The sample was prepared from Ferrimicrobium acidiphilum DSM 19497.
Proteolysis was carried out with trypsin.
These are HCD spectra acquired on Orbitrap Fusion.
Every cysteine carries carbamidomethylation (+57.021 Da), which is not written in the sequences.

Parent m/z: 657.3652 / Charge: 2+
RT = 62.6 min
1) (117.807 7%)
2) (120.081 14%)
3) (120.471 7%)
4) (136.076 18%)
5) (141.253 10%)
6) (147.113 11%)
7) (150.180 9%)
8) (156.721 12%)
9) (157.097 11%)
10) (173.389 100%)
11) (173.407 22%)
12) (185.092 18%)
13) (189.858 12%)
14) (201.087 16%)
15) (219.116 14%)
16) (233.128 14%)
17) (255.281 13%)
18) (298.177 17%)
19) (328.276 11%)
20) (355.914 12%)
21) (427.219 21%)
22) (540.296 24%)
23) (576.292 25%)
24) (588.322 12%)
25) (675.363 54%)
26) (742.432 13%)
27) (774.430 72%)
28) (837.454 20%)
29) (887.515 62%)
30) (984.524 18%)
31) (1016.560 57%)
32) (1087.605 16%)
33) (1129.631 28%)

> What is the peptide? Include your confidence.
  SPLELVVCQIR 99%

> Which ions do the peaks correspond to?
y4+ at 576.292, y5+ at 675.363, y6+ at 774.430, y7+ at 887.515, y8+ at 1016.560, y9+ at 1129.631, b2+ at 185.092, b3+ at 298.177, b4+ at 427.219, b5+ at 540.296, a2+ at 157.097

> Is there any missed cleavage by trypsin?
Zero missed sites.

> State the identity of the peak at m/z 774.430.
The annotation at m/z 774.430 is y6+, which stands for the last 6 residues (VVCQIR), charge 1+.

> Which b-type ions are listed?
b2, b3, b4 and b5.